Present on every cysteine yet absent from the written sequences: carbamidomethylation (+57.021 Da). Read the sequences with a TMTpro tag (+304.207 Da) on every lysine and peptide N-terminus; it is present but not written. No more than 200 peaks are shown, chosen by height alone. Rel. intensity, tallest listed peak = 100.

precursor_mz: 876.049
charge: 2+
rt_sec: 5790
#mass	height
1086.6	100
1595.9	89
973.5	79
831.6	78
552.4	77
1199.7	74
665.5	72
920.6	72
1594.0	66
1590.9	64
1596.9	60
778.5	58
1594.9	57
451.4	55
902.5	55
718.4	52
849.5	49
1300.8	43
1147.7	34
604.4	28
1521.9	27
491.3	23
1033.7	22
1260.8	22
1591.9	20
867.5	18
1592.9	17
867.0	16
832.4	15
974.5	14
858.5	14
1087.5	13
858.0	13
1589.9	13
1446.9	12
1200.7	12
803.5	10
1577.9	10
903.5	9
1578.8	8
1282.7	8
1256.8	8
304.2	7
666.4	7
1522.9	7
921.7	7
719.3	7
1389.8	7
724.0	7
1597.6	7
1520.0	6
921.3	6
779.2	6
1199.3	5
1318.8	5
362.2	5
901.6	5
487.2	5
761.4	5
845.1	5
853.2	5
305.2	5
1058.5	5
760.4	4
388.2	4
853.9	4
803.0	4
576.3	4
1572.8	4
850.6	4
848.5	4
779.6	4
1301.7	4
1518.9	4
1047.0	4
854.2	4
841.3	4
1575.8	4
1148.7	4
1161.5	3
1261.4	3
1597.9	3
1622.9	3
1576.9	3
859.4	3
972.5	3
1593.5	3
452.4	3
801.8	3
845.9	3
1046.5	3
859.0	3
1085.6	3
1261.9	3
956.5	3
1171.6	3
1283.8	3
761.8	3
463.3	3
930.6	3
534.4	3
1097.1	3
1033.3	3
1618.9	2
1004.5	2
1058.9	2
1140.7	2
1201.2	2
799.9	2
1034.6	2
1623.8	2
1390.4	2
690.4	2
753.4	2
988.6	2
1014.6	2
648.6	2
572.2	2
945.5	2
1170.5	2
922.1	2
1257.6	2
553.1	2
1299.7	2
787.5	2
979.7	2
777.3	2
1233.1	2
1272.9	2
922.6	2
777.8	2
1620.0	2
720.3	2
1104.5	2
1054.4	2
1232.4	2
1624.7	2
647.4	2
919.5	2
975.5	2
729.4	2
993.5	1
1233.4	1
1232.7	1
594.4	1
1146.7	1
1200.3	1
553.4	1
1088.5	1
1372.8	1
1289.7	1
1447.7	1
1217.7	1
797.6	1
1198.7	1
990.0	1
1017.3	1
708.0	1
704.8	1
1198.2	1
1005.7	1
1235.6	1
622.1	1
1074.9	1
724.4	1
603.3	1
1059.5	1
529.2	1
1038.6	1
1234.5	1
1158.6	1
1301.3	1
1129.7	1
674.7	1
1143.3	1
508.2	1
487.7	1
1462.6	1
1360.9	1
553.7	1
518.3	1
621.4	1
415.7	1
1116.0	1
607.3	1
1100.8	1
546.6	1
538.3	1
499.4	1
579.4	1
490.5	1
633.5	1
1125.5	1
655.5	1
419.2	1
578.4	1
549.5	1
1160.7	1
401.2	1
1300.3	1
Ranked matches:
- GELNIAALLTK [confident, 99%]
Formula: C67[13C]14H141N15[15N]4O22
Backbone bonds with an ion: 10 of 10
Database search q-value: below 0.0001
Source protein: Quinone oxidoreductase (KY5_4126, A0A291QCE0)
Protein's organism: Streptomyces formicae
Ions assigned:
y1: 451.4
y2: 552.4
y3: 665.5
y4: 778.5
y5: 849.5
y6: 920.6
y7: 1033.7
y8: 1147.7
y9: 1260.8
y10: 1389.8
b1: 362.2
b2: 491.3
b3: 604.4
b4: 718.4
b5: 831.6
b6: 902.5
b7: 973.5
b8: 1086.6
b9: 1199.7
b10: 1300.8
y2-18: 534.4
b7-17: 956.5
b10-18: 1282.7
a2: 463.3
a3: 576.3
a4: 690.4
a5: 803.5
precursor-18^2: 867.0
y1 iso1: 452.4
y3 iso1: 666.4
b4 iso1: 719.3
b5 iso1: 832.4
y5 iso1: 850.6
b6 iso1: 903.5
b7 iso1: 974.5
y7 iso1: 1034.6
b8 iso1: 1087.5
y8 iso1: 1148.7

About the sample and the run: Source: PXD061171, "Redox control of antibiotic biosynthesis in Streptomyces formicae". This one is from Streptomyces formicae. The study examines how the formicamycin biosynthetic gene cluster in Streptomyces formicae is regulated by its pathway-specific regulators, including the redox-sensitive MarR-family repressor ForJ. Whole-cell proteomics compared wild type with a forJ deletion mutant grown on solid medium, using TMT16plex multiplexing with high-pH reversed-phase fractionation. The sample: material: whole-cell biomass; medium: SFM agar; time: 5 days growth. Enzymatic digestion was performed using trypsin. Data were collected with CID fragmentation on Orbitrap Eclipse. The fragment scans are low resolution (about ±0.5 m/z).